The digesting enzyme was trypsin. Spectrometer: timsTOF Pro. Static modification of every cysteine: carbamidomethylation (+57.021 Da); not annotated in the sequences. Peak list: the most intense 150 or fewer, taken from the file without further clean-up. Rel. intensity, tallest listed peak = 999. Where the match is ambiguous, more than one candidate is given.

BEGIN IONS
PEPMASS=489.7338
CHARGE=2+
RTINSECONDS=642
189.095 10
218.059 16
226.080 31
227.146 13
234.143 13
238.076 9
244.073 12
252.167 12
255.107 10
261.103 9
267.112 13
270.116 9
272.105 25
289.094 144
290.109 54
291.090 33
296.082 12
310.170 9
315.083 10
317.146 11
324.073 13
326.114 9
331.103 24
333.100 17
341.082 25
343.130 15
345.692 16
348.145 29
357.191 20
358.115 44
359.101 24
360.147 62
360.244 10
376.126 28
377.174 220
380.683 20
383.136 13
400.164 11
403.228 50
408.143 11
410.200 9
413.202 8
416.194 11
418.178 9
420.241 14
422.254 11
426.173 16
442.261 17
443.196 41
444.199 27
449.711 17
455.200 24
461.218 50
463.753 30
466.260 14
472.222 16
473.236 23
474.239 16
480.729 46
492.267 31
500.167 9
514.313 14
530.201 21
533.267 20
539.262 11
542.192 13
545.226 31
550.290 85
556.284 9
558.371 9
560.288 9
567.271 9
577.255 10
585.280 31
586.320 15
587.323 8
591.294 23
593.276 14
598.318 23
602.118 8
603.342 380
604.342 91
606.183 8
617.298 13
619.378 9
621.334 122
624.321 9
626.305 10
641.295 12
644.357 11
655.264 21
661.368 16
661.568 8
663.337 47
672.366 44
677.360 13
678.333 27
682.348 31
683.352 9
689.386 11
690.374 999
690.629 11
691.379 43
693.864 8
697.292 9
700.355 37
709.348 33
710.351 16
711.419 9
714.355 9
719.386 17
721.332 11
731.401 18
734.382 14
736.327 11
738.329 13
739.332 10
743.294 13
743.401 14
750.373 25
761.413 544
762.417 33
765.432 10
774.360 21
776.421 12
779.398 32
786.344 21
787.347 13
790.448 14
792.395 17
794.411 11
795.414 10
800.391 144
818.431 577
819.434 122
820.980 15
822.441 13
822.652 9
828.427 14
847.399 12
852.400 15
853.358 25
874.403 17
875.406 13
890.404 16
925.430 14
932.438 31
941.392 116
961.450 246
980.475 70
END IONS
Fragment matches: 377.174 is y3 | 603.342 is y5 | 690.374 is y6 | 345.692 is y6^2 | 761.413 is y7 | 818.431 is y8 | 218.059 is b2 | 289.094 is b3 | 376.126 is b4 | 360.147 is y3-NH3 | 473.236 is y4-NH3 | 586.320 is y5-NH3 | 672.366 is y6-H2O | 743.401 is y7-H2O | 358.115 is b4-H2O | 786.344 is b8-H2O | 261.103 is a3 | 480.729 is prec-H2O^2 | 587.323 is y5-NH3 M+1 | 604.342 is y5 M+1 | 691.379 is y6 M+1 | 762.417 is y7 M+1 | 787.347 is b8-H2O M+1 | 819.434 is y8 M+1
Likeliest peptide: CGASLISDR (0.99)
Modifications: only the fixed ones
Formula: C38H67N13O15S
Calculated mass: 977.4600 Da
Precursor mass error: -7.1 ppm
Share of listed intensity explained: 55%
Bonds covered: 5 of 8
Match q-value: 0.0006
From protein: Prothrombin (F2, P00735)
Position in protein: 394-402
Peptide ends: one end was not made by the enzyme